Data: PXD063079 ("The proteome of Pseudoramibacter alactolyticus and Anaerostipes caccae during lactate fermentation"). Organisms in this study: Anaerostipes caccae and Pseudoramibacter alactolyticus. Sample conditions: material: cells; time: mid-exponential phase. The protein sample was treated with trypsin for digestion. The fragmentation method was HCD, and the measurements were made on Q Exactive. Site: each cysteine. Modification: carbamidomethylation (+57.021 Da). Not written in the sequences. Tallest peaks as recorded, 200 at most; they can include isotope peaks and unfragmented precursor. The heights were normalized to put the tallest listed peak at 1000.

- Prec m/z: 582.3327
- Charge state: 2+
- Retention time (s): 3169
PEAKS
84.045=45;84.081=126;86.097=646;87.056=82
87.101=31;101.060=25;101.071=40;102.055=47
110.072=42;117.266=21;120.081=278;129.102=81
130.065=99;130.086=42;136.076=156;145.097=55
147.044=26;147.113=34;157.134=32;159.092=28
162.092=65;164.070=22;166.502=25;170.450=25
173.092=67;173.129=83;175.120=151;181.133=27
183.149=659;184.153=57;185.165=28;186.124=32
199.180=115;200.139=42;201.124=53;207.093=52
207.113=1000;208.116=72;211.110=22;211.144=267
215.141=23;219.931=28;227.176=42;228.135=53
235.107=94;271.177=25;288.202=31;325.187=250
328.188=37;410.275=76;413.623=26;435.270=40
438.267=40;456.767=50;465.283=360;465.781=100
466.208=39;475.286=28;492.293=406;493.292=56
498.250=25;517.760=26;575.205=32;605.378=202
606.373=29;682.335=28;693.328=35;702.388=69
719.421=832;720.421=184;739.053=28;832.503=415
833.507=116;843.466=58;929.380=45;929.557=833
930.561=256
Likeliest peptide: SFPLNIGFIR
P(correct): 0.99
Runners-up: none
Mods: none; Elemental formula: C56H86N14O13; Calculated monoisotopic mass: 1162.6499 Da; Error: +0.8 ppm; Intensity explained: 78%; Backbone bonds with an ion: 8 of 9; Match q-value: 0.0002; Source protein: CoA transferase (ANACAC_03495, B0MIP0); Position in protein: 168-177; Precursor neutral mass: 1162.651 Da
Peak assignments:
86.097: imm(L/I)
87.056: imm(N)
87.101: imm(L/I) M+1
120.081: imm(F)
175.120: y1
183.149: internal PL-CO
184.153: internal PL-CO M+1
200.139: internal LN-CO
207.113: a2
208.116: a2 M+1
211.144: internal PL
228.135: internal LN
235.107: b2
271.177: y2-NH3
288.202: y2
325.187: internal PLN
435.270: y3
456.767: y8-NH3(2+)
465.283: y8(2+)
465.781: y8(2+) M+1
492.293: y4
493.292: y4 M+1
605.378: y5
702.388: y6-NH3
719.421: y6
720.421: y6 M+1
832.503: y7
833.507: y7 M+1
929.557: y8
930.561: y8 M+1